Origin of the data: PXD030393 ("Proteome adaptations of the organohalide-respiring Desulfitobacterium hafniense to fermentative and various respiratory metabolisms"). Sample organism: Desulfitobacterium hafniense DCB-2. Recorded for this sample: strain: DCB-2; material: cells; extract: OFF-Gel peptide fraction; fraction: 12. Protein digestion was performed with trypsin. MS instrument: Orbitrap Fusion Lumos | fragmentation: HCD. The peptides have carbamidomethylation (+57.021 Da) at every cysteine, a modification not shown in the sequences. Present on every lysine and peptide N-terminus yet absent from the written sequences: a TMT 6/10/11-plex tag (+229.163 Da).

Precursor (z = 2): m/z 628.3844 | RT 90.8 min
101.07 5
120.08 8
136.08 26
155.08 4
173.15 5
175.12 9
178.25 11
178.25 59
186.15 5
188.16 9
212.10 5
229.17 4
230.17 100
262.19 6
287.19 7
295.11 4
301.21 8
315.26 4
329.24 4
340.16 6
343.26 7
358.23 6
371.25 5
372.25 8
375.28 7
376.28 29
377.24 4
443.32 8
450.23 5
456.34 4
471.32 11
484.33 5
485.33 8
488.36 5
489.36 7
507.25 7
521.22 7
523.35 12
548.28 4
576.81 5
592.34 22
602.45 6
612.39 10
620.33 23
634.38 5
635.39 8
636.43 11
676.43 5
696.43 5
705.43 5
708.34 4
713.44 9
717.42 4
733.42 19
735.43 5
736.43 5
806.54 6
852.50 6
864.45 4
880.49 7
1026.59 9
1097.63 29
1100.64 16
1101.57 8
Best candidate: GM(+31.99)GLLFK, 90%
Modified residues: dioxidation on M2 | Formula: C52[13C]8H100N10[15N]2O14S | Theoretical neutral mass: 1254.7412 Da | Bonds covered: 6 of 6 | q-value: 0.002 | Organism: Desulfitobacterium hafniense | Measured neutral mass: 1254.754 Da | Residues the ladder does not order: none
Ion assignments:
* 120.08 = imm. F
* 230.17 = tag ion
* 287.19 = b1
* 376.28 = y1
* 450.23 = b2
* 507.25 = b3
* 523.35 = y2
* 592.34 = a4
* 620.33 = b4
* 636.43 = y3
* 705.43 = a5
* 733.42 = b5
* 806.54 = y5
* 852.50 = a6
* 880.49 = b6